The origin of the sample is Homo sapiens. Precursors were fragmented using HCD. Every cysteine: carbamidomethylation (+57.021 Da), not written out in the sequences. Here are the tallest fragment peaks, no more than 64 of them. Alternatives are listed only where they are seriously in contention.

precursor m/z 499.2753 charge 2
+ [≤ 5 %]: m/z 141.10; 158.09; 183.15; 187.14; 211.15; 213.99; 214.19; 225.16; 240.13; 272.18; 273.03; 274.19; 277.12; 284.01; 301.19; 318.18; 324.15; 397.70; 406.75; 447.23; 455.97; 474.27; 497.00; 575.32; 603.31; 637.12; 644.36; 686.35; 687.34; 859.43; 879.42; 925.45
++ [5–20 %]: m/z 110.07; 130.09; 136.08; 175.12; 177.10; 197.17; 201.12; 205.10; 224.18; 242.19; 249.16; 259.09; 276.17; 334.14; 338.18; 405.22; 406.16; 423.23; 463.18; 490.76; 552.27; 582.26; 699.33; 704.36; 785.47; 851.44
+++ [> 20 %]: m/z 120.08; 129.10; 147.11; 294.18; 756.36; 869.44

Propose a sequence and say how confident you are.
  KLGFEEFK | 99%

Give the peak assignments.
imm. F: 120.08
y1-H2O: 129.10
y1-NH3: 130.09
y1: 147.11
int. GF-CO: 177.10
int. GF: 205.10
a2: 214.19
b2-H2O: 224.18
b2-NH3: 225.16
b2: 242.19
int. EE: 259.09
y2-H2O: 276.17
int. FE: 277.12
y2: 294.18
int. LGF: 318.18
int. GFE: 334.14
y3-H2O: 405.22
int. FEE: 406.16
y3: 423.23
int. LGFE: 447.23
int. GFEE: 463.18
parent-NH3++: 490.76
y4: 552.27
b5: 575.32
b6-H2O: 686.35
b6-NH3: 687.34
b6: 704.36
y6: 756.36
b7: 851.44
y7: 869.44

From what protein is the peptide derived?
Calpain small subunit 1 (CAPNS1, P04632), residues 158 to 165; it is shared, with other genes numbering 1.

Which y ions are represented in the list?
y1, y2, y3, y4, y6 and y7.

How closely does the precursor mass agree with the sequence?
The calculated value is m/z 499.2713, and the resulting error is +8.0 ppm.